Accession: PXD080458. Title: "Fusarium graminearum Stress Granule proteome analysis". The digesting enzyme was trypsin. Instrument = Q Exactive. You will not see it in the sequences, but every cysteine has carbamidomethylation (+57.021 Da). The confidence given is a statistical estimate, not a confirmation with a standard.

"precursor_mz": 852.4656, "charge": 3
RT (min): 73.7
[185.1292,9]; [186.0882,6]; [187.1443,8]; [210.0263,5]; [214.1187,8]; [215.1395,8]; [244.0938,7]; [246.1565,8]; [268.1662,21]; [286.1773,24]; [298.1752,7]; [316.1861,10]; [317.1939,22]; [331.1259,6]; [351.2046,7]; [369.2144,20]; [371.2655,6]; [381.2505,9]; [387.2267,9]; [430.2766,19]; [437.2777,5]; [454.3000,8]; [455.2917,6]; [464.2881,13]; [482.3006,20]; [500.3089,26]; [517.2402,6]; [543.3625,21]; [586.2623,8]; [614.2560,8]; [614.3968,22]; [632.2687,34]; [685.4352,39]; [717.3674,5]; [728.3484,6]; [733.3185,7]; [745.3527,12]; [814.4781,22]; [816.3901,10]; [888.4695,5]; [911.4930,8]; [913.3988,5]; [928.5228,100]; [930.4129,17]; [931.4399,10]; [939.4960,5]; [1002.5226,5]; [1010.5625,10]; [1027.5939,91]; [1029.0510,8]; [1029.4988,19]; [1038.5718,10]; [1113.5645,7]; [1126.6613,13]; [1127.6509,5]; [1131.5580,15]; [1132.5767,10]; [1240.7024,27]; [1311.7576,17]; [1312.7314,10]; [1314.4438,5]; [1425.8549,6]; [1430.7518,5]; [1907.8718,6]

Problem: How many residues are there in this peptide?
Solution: 26 amino acid residues.

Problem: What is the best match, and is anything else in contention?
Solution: LATLTPGFSGADIANVVNEAALIAAR
Estimated confidence: near certain

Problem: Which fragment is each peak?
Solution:
185.1292 → b2
186.0882 → int(AN)
187.1443 → int(TL-CO)
214.1187 → int(NV)
215.1395 → int(TL)
244.0938 → int(NE)
246.1565 → y2
268.1662 → b3-H2O
286.1773 → b3
298.1752 → int(TLT-H2O)
316.1861 → int(TLT)
317.1939 → y3
331.1259 → int(SGAD)
369.2144 → int(LTPG)
381.2505 → b4-H2O
387.2267 → int(ATLT)
430.2766 → y4
482.3006 → b5-H2O
500.3089 → b5
517.2402 → int(PGFSGA)
543.3625 → y5
614.3968 → y6
685.4352 → y7
814.4781 → y8
911.4930 → y9-NH3
928.5228 → y9
1010.5625 → y10-NH3
1027.5939 → y10
1113.5645 → b12-H2O
1126.6613 → y11
1131.5580 → b12
1240.7024 → y12
1311.7576 → y13

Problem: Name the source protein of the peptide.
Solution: AAA+ ATPase domain-containing protein (MDCFG202_LOCUS409452, A0A9N8RJM5, Gibberella zeae), residues 603 to 628; the same sequence is also encoded elsewhere (other genes: 1).

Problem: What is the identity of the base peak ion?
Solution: The ion observed at m/z 928.5228 is y9. It represents the last 9 residues (NEAALIAAR), charge 1+.

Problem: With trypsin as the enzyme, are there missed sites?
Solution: None present.